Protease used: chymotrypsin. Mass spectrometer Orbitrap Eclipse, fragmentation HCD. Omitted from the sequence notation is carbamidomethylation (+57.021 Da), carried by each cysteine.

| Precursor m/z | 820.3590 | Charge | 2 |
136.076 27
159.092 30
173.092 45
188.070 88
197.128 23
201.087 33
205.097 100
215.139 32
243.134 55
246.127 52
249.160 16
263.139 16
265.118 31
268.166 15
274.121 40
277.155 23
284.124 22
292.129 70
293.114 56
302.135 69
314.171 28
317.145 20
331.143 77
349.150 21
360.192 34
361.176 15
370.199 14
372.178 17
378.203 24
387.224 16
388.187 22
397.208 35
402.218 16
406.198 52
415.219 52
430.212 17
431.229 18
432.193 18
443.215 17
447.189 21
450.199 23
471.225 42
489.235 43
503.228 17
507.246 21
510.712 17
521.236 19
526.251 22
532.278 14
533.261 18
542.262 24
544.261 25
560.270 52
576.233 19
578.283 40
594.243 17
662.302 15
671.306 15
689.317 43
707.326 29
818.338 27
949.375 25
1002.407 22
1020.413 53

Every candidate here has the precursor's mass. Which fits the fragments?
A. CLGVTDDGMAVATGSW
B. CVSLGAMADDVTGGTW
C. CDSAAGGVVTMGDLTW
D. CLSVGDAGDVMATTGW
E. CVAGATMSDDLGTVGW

A

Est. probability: 99%
Peak annotations: 159.092 = W immonium | 205.097 = y1 | 246.127 = a2 | 274.121 = b2 | 292.129 = y2 | 317.145 = internal ATGS | 331.143 = b3 | 349.150 = y3 | 402.218 = a4 | 430.212 = b4 | 450.199 = y4 | 503.228 = y5-18 | 521.236 = y5 | 818.338 = b8 | 949.375 = b9 | 1002.407 = b10-18 | 1020.413 = b10